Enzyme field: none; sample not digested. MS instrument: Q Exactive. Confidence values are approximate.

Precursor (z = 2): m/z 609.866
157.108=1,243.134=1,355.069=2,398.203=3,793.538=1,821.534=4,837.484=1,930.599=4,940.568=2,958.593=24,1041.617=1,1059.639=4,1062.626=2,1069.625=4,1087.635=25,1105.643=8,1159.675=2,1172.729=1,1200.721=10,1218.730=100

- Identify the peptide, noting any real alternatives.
  RPKPKTLHEL [fairly high, 90%]

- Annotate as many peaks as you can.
  243.134 is y2-H2O, 398.203 is y3, 793.538 is a7, 821.534 is b7, 837.484 is y7, 930.599 is a8, 958.593 is b8, 1059.639 is a9, 1062.626 is y9, 1069.625 is b9-H2O, 1087.635 is b9, 1218.730 is p

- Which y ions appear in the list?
  y3, y7 and y9.